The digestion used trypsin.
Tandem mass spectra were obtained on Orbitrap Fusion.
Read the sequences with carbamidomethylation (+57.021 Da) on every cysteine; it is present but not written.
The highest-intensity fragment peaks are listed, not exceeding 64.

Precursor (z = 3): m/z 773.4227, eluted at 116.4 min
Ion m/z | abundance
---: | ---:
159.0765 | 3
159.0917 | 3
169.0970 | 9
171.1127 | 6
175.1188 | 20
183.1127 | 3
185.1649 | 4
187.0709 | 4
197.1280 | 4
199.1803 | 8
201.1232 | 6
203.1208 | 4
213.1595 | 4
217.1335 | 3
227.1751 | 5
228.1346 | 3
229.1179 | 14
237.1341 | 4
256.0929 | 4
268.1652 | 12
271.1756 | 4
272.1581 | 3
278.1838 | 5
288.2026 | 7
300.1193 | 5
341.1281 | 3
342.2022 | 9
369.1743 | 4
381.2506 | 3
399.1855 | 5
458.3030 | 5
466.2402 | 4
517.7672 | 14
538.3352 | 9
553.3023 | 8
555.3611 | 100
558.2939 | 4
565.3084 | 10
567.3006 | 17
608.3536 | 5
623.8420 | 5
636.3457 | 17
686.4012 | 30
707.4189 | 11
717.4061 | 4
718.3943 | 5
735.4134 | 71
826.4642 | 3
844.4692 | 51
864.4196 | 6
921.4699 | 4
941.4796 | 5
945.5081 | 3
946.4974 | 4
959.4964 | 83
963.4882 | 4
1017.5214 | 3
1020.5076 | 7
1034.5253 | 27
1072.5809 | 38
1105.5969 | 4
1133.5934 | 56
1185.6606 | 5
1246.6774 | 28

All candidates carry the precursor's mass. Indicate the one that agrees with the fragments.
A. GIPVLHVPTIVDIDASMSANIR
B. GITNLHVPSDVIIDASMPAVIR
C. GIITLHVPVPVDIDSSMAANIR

It's B: GITNLHVPSDVIIDASMPAVIR. Tally of matched b and y ions: 6 for A, 20 for B and 5 for C.

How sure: confident
Matched peaks:
ion	m/z
internal-AS	159.0765
internal-PA	169.0970
b2	171.1127
y1	175.1188
internal-VI-CO	185.1649
internal-DA	187.0709
internal-VP	197.1280
internal-II-CO	199.1803
internal-ID-CO	201.1232
internal-VI	213.1595
internal-II	227.1751
internal-NL	228.1346
internal-ID	229.1179
internal-HV	237.1341
internal-PAV	268.1652
y2-NH3	271.1756
b3	272.1581
y5²⁺	278.1838
y2	288.2026
internal-PSD	300.1193
internal-IID	342.2022
b4-NH3	369.1743
internal-PAVI	381.2506
internal-VPSD	399.1855
y4	458.3030
internal-TNLH	466.2402
b10²⁺	517.7672
y5-NH3	538.3352
y5	555.3611
b11-H2O²⁺	558.2939
b11²⁺	567.3006
a6	608.3536
b12²⁺	623.8420
b6	636.3457
y6	686.4012
a7	707.4189
b7-H2O	717.4061
b7-NH3	718.3943
b7	735.4134
y8-H2O	826.4642
y8	844.4692
y9-H2O	941.4796
y9	959.4964
b10	1034.5253
y10	1072.5809
a11	1105.5969
b11	1133.5934
y11	1185.6606
b12	1246.6774